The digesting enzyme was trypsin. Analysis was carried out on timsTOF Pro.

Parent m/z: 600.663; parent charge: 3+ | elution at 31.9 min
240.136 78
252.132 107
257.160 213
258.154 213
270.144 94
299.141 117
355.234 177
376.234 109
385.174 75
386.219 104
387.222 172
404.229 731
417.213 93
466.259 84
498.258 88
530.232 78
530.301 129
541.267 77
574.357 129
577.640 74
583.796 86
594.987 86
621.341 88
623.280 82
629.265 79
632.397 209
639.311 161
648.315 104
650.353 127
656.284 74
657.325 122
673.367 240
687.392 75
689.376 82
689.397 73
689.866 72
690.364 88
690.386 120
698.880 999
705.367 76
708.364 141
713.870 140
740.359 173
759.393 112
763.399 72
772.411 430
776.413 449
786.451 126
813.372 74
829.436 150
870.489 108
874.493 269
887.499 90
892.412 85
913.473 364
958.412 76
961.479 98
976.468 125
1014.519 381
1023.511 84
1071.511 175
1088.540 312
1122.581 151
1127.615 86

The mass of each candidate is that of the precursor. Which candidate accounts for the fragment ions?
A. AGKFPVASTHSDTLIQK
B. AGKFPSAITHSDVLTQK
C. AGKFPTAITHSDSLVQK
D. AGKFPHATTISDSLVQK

The answer is C.

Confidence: 99%
Ion assignments: 574.357 (y5), 689.376 (y6 +D), 776.413 (y7 +S), 913.473 (y8 +H), 1014.519 (y9 +T), 1127.615 (y10 +I), 650.353 (y12^2 +TA), 698.880 (y13^2 +P), 772.411 (y14^2 +F), 257.160 (b3 +AGK), 404.229 (b4 +F), 673.367 (b7 +PTA), 786.451 (b8 +I), 887.499 (b9 +T), 657.325 (b13^2), 713.870 (b14^2 +L), 763.399 (b15^2 +V), 759.393 (y7-NH3), 689.866 (y13-H2O^2), 690.364 (y13-NH3^2), 240.136 (b3-NH3), 386.219 (b4-H2O), 648.315 (b13-H2O^2), 376.234 (a4), 594.987 (precursor-NH3^3), 252.132 (internal-PTA-H2O), 270.144 (internal-PTA), 387.222 (internal-TAIT), 417.213 (internal-FPTA)